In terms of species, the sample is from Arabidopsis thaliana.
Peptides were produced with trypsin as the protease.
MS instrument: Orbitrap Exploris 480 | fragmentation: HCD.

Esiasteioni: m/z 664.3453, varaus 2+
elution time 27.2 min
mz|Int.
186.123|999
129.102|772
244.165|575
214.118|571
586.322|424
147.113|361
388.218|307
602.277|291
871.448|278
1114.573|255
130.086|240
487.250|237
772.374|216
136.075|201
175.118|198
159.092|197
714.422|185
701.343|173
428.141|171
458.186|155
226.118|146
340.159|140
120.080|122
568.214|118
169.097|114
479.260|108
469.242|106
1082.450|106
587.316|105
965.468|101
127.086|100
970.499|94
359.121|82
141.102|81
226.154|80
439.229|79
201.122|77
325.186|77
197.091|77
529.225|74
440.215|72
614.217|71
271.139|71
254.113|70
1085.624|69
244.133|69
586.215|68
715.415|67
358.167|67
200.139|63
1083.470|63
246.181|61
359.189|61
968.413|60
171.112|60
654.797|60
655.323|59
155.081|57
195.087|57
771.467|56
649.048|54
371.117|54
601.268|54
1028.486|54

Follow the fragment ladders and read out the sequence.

The neutral mass calculated from the precursor m/z 664.3453 and charge 2+ is 1326.676 Da.

Series: y; read from: C-terminus; start: water plus a proton (19.018):
y1 147.113: +128.095 = K
y2 244.165: +97.052 = P
y3 359.189: +115.024 = D
y4 487.250: +128.061 = Q
y5 602.277: +115.027 = D
y6 701.343: +99.066 = V
y7 772.374: +71.031 = A
y8 871.448: +99.074 = V
y ion 1114.573: +243.125 = possibly D + K, or R + S
Remaining mass between the last y ion and MH+: 213.11 = possibly G + R, or N + V

b series, read from the N-terminus, starting from a proton (1.007):
b2 214.118: +213.111 = possibly G + R, or N + V
b3 271.139: +57.021 = G
b4 358.167: +87.028 = S

Across the two ladders, b 358.167 to the complement of y 871.448: 99.08 = V

Partial sequence: <213.111>GSVVAVDQDPK.

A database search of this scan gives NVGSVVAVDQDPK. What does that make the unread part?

- NV: calculated 213.111, observed 213.111
Whole peptide: calculated 1326.678 Da, measured 1326.676.

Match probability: 0.99
What each peak is: 147.113 -> y1; 244.165 -> y2; 359.189 -> y3; 487.250 -> y4; 602.277 -> y5; 701.343 -> y6; 772.374 -> y7; 871.448 -> y8; 1114.573 -> y11; 214.118 -> b2; 271.139 -> b3; 358.167 -> b4; 129.102 -> y1-H2O; 130.086 -> y1-NH3; 226.154 -> y2-H2O; 469.242 -> y4-H2O; 197.091 -> b2-NH3; 254.113 -> b3-NH3; 340.159 -> b4-H2O; 439.229 -> b5-H2O; 440.215 -> b5-NH3; 186.123 -> a2; 171.112 -> int(VA); 359.121 -> int(DQD); 458.186 -> int(VDQD)